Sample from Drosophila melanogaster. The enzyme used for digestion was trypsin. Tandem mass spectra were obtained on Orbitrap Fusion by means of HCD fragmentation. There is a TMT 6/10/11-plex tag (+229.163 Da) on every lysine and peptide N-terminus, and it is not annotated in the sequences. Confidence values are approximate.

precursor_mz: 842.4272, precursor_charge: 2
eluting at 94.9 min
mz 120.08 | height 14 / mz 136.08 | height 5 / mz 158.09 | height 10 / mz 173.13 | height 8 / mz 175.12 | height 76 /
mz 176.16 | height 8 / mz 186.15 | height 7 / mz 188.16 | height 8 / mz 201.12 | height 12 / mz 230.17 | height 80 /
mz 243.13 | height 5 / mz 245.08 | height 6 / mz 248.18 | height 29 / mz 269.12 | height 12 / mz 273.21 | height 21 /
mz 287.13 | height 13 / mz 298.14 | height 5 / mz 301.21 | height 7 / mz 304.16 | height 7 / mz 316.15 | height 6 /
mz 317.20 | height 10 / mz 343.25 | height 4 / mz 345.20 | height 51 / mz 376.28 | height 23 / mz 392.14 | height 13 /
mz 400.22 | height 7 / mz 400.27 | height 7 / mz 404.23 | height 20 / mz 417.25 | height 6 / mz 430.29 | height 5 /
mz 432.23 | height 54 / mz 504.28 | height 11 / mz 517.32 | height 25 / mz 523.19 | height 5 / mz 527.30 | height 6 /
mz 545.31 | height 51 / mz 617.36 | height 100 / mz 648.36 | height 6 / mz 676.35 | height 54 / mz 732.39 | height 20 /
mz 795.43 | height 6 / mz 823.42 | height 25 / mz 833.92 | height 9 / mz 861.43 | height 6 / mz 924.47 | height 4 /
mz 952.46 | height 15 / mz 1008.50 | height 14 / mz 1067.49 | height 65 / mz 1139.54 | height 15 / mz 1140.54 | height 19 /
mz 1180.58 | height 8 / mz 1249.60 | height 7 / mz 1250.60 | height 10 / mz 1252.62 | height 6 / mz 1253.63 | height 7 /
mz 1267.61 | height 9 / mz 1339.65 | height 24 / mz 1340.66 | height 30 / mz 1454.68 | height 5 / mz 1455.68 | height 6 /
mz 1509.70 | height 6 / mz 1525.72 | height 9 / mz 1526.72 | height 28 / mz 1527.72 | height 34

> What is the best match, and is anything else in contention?
DSIMFEDLSLER
Confidence: high

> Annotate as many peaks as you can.
120.08 = F immonium, 158.09 = y1-NH3+, 173.13 = int SI-CO, 175.12 = y1+, 201.12 = int SI, 230.17 = cleaved tag, 243.13 = int LE, 245.08 = int ED, 287.13 = y2-NH3+, 298.14 = int DLS-H2O, 304.16 = y2+, 316.15 = int DLS, 317.20 = a1+, 345.20 = b1+, 392.14 = int FED, 400.22 = y3-NH3+, 404.23 = a2+, 417.25 = y3+, 432.23 = b2+, 504.28 = y4+, 517.32 = a3+, 523.19 = int MFED, 527.30 = b3-H2O+, 545.31 = b3+, 617.36 = y5+, 648.36 = a4+, 676.35 = b4+, 732.39 = y6+, 795.43 = a5+, 823.42 = b5+, 861.43 = y7+, 924.47 = a6+, 952.46 = b6+, 1008.50 = y8+, 1067.49 = b7+, 1139.54 = y9+, 1140.54 = y9+ isotope, 1180.58 = b8+, 1249.60 = b9-H2O+, 1250.60 = b9-H2O+ isotope, 1252.62 = y10+, 1253.63 = y10+ isotope, 1267.61 = b9+, 1339.65 = y11+, 1340.66 = y11+ isotope

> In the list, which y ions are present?
y1, y2, y3, y4, y5, y6, y7, y8, y9, y10 and y11.